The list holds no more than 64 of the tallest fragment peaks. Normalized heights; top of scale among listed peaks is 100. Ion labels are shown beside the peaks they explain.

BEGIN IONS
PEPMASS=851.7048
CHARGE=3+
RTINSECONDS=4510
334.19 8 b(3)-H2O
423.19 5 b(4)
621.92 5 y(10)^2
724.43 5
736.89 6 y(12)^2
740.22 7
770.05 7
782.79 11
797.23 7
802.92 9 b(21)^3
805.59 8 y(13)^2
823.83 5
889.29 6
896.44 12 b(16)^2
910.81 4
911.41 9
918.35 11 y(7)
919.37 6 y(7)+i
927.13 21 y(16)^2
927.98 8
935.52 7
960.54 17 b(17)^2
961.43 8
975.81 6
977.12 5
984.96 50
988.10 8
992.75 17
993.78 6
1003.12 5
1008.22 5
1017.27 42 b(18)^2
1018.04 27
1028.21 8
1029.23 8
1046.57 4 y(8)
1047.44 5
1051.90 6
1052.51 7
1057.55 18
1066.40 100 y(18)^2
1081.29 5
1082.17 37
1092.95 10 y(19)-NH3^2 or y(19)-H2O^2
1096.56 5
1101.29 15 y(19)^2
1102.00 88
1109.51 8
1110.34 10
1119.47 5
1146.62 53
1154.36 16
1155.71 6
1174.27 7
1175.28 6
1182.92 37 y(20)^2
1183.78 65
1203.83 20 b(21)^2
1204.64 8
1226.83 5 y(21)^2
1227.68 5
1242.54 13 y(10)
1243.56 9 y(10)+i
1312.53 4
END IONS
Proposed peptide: TSYAYDTAAHDDPVQRQLEEDE, probability 99%
Mods: none
Molecular formula: C107H157N29O44
Theoretical neutral mass: 2552.0939 Da
Error: -0.5 ppm
Share of listed intensity explained: 38%
Bond coverage: 14 of 21
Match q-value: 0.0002
Source protein: CUE domain-containing protein 5 (SPBC16E9.02c, O14319)
Protein's organism: Schizosaccharomyces pombe
Residues the ladder does not order: Y5-D6, T7-A9, P13-V14, E19-D21

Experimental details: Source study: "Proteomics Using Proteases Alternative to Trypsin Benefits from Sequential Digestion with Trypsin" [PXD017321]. organism=Schizosaccharomyces pombe OY26. The sample: strain: oy26; material: whole cell lysate; extract: in-gel digest with GluC. The protease used was Glu-C. Data were collected with CID fragmentation on LTQ Orbitrap Elite. Expect fragment mass errors of up to 0.5 m/z.